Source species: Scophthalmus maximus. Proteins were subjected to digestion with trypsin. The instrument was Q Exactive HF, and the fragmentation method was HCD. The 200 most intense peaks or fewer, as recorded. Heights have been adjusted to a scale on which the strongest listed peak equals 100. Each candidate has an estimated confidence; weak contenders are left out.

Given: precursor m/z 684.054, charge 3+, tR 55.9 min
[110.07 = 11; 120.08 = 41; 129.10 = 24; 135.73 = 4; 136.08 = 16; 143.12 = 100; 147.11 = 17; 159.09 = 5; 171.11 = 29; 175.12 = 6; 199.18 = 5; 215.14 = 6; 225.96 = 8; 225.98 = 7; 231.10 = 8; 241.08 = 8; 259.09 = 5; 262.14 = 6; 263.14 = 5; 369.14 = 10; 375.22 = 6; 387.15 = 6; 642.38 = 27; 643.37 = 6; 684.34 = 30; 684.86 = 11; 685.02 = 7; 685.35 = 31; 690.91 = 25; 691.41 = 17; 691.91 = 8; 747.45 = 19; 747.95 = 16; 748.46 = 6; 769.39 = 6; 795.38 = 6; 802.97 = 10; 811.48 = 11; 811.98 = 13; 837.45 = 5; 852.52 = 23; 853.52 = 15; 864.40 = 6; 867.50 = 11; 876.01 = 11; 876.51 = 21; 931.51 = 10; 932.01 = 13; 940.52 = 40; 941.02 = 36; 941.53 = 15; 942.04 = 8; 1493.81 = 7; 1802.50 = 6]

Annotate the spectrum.
129.10 y1-H2O | 143.12 a2 | 147.11 y1 | 171.11 b2 | 231.10 TE internal | 241.08 EE-H2O internal | 259.09 EE internal | 262.14 y2 | 369.14 EEQ-H2O internal | 375.22 y3 | 387.15 EEQ internal | 642.38 y6 | 690.91 y13(2+) | 691.41 y13(2+) 13C | 691.91 y13(2+) 13C2 | 747.45 y14(2+) | 747.95 y14(2+) 13C | 802.97 y15-NH3(2+) | 811.48 y15(2+) | 811.98 y15(2+) 13C | 852.52 y8 | 853.52 y8 13C | 867.50 y16-NH3(2+) | 876.01 y16(2+) | 876.51 y16(2+) 13C | 931.51 y17-H2O(2+) | 932.01 y17-NH3(2+) | 940.52 y17(2+) | 941.02 y17(2+) 13C | 941.53 y17(2+) 13C2

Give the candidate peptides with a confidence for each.
* GIEEQLGTEIKPIPGIIDK (99%)

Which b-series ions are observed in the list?
b2.

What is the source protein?
Trehalase (SMAX5B_019828, A0A2U9B4J0), residues 447 to 465; the same sequence is also encoded elsewhere (other genes: 2).